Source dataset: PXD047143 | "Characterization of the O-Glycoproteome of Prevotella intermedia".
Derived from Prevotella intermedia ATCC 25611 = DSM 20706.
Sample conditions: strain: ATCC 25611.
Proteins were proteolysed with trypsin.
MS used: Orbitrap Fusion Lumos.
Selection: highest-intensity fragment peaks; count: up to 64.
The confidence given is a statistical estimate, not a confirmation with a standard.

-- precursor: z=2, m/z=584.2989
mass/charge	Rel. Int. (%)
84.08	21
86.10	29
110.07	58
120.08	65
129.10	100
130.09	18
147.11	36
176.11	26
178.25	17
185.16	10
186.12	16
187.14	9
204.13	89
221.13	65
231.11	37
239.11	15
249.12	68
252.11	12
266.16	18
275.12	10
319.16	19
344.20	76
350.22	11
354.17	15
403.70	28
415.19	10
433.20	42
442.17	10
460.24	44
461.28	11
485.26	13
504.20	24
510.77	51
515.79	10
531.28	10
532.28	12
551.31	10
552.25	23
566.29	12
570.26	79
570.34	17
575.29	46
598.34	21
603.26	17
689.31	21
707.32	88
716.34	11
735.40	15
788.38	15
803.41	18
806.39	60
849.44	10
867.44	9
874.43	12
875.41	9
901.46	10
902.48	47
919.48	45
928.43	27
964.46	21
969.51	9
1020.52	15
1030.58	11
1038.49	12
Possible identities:
  FTIVHHNN[Deamidated]GK 99%
Modified residues: deamidation on N8 | Formula: C52H78N16O15 | Backbone bonds with an ion: 9 of 9 | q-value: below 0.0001 | Measured neutral mass: 1166.583 Da | Residues whose order the peaks leave open: none
Fragment assignments: imm. K-NH3 at 84.08; imm. L/I at 86.10; imm. H at 110.07; imm. F at 120.08; y1-H2O at 129.10; y1-NH3 at 130.09; y1 at 147.11; y2-H2O at 186.12; y2 at 204.13; a2 at 221.13; b2-H2O at 231.11; b2 at 249.12; internal-HN at 252.11; internal-HH at 275.12; y3 at 319.16; b3-H2O at 344.20; internal-IVH at 350.22; y6++ at 354.17; y7++ at 403.70; y4-H2O at 415.19; y4 at 433.20; y8++ at 460.24; b4 at 461.28; internal-HHNN[Deamidated] at 504.20; y9++ at 510.77; y5 at 570.26; a5 at 570.34; precursor-H2O++ at 575.29; b5 at 598.34; y6 at 707.32; b6 at 735.40; y7 at 806.39; b7 at 849.44; y8 at 919.48; b8 at 964.46; y9 at 1020.52